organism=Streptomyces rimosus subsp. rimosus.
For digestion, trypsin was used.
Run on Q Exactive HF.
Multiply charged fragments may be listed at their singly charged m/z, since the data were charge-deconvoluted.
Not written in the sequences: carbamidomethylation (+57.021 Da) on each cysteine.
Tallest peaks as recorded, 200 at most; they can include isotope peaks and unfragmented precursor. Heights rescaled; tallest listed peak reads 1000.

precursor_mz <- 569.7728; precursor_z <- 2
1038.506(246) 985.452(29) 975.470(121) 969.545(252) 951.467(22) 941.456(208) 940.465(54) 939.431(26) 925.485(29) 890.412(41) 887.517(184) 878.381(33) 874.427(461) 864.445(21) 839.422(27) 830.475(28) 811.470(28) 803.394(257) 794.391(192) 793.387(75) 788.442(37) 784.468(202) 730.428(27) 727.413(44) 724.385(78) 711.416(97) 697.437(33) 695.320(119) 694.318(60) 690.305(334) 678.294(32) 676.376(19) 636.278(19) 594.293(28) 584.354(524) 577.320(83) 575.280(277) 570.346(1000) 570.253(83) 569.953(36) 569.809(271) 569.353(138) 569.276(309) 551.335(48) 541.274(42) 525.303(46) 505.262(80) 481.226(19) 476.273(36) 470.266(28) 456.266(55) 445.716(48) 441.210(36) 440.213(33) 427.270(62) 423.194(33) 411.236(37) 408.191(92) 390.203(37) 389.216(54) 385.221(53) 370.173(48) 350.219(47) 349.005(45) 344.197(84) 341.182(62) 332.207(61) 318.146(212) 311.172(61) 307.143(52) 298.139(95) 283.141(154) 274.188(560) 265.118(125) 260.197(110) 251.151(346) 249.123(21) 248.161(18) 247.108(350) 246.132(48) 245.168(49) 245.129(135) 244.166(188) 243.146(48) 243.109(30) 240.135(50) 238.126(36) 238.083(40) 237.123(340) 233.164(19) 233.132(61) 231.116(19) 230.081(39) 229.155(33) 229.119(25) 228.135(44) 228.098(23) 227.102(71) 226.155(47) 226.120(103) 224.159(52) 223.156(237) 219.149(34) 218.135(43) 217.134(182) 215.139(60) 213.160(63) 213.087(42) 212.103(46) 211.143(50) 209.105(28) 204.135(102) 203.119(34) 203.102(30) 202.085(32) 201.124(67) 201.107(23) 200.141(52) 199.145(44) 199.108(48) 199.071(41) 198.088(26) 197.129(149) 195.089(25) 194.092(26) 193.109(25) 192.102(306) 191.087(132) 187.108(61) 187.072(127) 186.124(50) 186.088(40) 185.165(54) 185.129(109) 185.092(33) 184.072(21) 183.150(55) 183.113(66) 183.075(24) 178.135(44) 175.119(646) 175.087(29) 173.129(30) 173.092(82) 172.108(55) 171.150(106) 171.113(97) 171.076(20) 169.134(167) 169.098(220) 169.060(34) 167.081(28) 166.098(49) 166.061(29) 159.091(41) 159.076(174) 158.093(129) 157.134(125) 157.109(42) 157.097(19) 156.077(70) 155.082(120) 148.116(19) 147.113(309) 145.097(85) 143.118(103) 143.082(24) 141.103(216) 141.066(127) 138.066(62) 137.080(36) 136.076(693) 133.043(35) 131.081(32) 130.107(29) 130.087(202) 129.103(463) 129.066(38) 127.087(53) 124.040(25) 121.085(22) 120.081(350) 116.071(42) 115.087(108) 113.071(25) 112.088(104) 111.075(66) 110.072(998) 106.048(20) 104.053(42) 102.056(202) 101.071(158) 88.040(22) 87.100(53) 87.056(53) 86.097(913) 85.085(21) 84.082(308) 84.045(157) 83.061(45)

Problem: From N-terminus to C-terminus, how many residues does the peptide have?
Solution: The peptide has 10 residues.

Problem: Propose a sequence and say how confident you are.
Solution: YTALDADDVR
Assignment confidence: 0.99
Next best: n/a

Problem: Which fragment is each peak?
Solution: 86.097 [imm. L/I] | 87.100 [imm. L/I isotope] | 88.040 [imm. D] | 112.088 [imm. R-NH3] | 136.076 [imm. Y] | 137.080 [imm. Y isotope] | 157.109 [y1-H2O] | 158.093 [y1-NH3] | 175.119 [y1] | 237.123 [a2] | 238.126 [a2 isotope] | 247.108 [b2-H2O] | 265.118 [b2] | 274.188 [y2] | 318.146 [b3-H2O] | 389.216 [y3] | 575.280 [y5] | 690.305 [y6] | 803.394 [y7] | 874.427 [y8] | 975.470 [y9]

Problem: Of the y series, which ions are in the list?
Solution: y1, y2, y3, y5, y6, y7, y8 and y9.

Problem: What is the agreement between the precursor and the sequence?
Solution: With a calculated m/z of 569.7724, the error comes to +0.7 ppm.